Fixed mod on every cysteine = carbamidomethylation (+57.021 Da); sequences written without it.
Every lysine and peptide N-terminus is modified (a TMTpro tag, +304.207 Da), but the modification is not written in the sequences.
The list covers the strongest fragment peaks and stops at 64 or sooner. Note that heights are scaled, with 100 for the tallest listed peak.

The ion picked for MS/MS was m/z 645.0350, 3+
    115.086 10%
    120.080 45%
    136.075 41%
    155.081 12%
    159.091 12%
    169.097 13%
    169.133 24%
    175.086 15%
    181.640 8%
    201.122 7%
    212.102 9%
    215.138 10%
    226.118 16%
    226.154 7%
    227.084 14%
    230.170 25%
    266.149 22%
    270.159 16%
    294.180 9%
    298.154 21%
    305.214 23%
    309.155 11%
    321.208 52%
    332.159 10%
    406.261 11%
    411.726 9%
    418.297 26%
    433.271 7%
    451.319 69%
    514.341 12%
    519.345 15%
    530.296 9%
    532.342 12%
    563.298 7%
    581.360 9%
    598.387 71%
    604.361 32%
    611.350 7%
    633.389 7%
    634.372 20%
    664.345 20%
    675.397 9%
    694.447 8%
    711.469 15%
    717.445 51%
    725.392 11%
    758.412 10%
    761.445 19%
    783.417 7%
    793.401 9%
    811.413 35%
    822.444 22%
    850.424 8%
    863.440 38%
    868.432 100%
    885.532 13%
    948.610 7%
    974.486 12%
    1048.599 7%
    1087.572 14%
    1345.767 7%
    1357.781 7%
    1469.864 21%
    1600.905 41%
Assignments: 451.319 is y1; 598.387 is y2; 711.469 is y3; 563.298 is b2; 664.345 is b3; 811.413 is b4; 868.432 is b5; 581.360 is y2-NH3; 694.447 is y3-NH3; 793.401 is b4-H2O; 850.424 is b5-H2O; 406.261 is a1; 783.417 is a4; 120.080 is imm. F; 305.214 is whole tag
Best match: EETFGPVSAIFK
Assignment confidence: almost certain, 99%
PTMs: only the fixed ones
Calculated monoisotopic mass: 1932.0854 Da
Precursor error: -1.1 ppm
Matched intensity: 35%
Bonds covered: 7 of 11
Precursor neutral mass: 1932.083 Da

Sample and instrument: The protease here was trypsin. Which instrument? Orbitrap Exploris 480. Multiply charged fragments may be listed at their singly charged m/z, since the data were charge-deconvoluted.